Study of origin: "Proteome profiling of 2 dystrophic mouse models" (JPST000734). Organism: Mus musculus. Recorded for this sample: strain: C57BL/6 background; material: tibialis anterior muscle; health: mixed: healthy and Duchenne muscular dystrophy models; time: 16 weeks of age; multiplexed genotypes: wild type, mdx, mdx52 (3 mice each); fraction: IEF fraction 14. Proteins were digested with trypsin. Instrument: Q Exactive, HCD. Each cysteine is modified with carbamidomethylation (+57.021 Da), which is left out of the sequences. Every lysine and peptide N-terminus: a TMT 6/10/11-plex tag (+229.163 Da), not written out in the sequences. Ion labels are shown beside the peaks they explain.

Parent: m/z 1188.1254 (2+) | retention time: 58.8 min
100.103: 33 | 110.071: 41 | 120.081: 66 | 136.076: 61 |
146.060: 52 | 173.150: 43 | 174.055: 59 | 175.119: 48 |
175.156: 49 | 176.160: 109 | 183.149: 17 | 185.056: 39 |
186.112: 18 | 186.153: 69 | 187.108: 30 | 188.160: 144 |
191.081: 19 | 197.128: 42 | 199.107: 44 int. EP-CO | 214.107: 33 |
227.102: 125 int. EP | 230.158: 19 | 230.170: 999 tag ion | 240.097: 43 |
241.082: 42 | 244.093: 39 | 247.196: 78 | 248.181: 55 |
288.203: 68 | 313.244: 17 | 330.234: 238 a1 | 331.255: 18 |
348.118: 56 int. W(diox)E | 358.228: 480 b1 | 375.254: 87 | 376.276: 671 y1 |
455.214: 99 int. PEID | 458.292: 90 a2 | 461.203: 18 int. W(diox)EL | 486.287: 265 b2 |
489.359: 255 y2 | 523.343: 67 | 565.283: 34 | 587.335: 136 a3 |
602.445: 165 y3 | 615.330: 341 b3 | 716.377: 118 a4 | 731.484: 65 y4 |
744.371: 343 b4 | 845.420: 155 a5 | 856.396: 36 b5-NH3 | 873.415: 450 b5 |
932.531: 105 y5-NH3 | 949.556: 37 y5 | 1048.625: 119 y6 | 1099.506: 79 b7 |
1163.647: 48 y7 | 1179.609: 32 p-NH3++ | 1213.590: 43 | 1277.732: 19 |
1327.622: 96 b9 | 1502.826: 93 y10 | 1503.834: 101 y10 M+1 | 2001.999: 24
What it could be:
#1 QQEEEPEIDVW(diox)ELLK, probability 0.90
PTMs: dioxidation on W11
Elemental formula: C100[13C]8H169N21[15N]2O36
Theoretical neutral mass: 2374.2310 Da
Mass error: +2.2 ppm
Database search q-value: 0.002
Taxon: Mus musculus
Measured neutral mass: 2374.236 Da